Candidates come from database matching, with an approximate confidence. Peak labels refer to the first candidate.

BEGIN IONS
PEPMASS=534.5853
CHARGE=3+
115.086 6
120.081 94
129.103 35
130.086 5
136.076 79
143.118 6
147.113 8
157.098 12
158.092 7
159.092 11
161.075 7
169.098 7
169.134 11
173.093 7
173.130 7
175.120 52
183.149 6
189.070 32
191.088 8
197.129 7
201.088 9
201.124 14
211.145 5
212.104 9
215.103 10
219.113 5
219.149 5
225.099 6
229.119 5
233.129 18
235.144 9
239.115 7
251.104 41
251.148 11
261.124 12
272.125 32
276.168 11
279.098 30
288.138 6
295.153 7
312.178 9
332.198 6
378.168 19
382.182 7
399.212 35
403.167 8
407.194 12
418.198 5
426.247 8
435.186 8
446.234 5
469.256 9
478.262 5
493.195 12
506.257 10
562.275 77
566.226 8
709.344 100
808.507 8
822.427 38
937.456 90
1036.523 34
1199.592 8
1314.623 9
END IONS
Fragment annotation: {"175.120": "y1", "312.178": "y2", "399.212": "y3", "562.275": "y4", "709.344": "y5", "822.427": "y6", "937.456": "y7", "1036.523": "y8", "1199.592": "y9", "1314.623": "y10", "189.070": "b2", "288.138": "b3", "403.167": "b4", "566.226": "b5", "158.092": "y1-NH3", "295.153": "y2-NH3", "382.182": "y3-NH3", "161.075": "a2", "129.103": "internal-GV-CO", "157.098": "internal-GV", "201.124": "internal-DI-CO", "215.103": "internal-VD", "225.099": "internal-SH", "229.119": "internal-DI", "251.104": "internal-YS", "272.125": "internal-GVD", "279.098": "internal-DY", "378.168": "internal-VDY", "435.186": "internal-GVDY", "493.195": "internal-DYVD", "120.081": "F immonium", "136.076": "Y immonium"}
Candidate: MGVDYVDIFYSHR
Confidence in the match: firm
Alternative assignments: none
Chemical formula: C73H104N18O21S | Precursor mass error: -0.2 ppm | Explained intensity: 78% | Bonds covered: 11 of 12 | Protein: L-glyceraldehyde 3-phosphate reductase (gpr2, A0ABY3Z027) | Protein positions: 131-143 | Species: Streptomyces rimosus | Measured neutral mass: 1600.734 Da | Residues the ladder does not order: M1-G2

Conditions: Species of origin: Streptomyces rimosus subsp. rimosus. Experimental condition: material: cells. Digested with trypsin. The spectra were recorded on Q Exactive HF. Processing: isotope clusters collapsed and converted to charge 1; other peaks left as measured.